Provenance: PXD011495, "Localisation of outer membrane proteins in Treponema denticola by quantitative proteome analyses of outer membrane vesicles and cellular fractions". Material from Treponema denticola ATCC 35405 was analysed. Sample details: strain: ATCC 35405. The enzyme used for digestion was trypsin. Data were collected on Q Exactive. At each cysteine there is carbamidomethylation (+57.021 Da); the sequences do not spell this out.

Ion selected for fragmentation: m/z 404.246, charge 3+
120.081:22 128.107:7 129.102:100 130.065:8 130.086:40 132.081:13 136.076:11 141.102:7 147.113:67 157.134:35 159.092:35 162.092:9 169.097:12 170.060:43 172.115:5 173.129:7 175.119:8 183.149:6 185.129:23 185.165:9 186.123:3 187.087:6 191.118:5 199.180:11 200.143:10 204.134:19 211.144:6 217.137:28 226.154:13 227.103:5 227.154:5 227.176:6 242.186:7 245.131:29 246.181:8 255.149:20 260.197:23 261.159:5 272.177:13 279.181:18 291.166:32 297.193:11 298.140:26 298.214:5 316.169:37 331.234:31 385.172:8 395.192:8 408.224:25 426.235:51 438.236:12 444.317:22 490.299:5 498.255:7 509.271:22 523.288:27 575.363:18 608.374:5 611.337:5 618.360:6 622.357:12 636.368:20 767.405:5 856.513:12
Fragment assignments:
ion	m/z
y1 +K	147.11
y2 +I	260.20
y3 +A	331.23
y4 +I	444.32
y5 +M	575.36
b2 +KP	226.15
b3 +A	297.19
b4 +E	426.24
b5 +P	523.29
b6 +L	636.37
b7 +M	767.41
y1-H2O	129.10
y1-NH3	130.09
y2-H2O	242.19
b3-H2O	279.18
b4-H2O	408.22
b6-H2O	618.36
a6	608.37
internal PAE	298.14
internal IAI	298.21
internal MIA	316.17
internal PAEP	395.19
Peptide: KPAEPLMIAIK (high)
Modified residues: none
Formula: C56H99N13O14S
Theoretical neutral mass: 1209.7155 Da
Protein: Large ribosomal subunit protein uL13 (rplM, Q73PE7)